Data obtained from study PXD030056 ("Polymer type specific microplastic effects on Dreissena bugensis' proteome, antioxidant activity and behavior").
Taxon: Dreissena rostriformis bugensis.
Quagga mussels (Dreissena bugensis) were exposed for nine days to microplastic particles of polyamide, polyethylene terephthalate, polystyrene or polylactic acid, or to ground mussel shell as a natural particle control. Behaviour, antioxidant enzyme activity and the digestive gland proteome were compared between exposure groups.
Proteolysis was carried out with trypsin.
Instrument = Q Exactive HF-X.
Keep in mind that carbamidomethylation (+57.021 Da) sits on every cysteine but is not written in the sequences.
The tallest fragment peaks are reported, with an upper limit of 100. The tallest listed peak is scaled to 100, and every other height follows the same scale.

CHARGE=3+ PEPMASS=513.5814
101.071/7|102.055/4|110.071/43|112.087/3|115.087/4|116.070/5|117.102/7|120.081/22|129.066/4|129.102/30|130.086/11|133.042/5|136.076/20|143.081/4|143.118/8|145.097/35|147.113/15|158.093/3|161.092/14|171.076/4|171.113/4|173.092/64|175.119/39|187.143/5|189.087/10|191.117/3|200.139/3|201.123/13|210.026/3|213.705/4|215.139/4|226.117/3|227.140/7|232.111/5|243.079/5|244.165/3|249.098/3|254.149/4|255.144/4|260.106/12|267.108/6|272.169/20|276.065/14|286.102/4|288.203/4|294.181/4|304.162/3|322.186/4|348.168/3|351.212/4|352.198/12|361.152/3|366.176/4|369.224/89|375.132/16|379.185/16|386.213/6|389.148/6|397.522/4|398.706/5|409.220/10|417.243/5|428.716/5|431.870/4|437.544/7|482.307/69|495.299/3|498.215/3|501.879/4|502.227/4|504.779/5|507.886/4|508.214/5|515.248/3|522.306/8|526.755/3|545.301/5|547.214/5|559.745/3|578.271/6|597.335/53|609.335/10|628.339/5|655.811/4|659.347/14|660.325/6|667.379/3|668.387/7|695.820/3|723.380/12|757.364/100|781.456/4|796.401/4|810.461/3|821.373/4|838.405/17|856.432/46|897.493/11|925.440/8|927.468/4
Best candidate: DLHETFHNQLER, probability 0.99
Modifications: none
Chemical formula: C66H99N21O22
Precursor error: -3.2 ppm
Matched intensity: 17%
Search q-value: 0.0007
Source protein: Vacuolar protein sorting-associated protein 11 homolog (DPMN_115148, A0A9D4KLC5)
Position in protein: 872-883
What each peak is: y1 = 175.119, y2 = 304.162, y3 = 417.243, y4 = 545.301, y5 = 659.347, y6 = 796.401, y6²⁺ = 398.706, y10²⁺ = 655.811, y10³⁺ = 437.544, b3 = 366.176, y1-NH3 = 158.093, y9-H2O²⁺ = 578.271, b3-H2O = 348.168, a2 = 201.123, immonium Q = 101.071, immonium E = 102.055, immonium H = 110.071, immonium R-NH3 = 112.087, immonium F = 120.081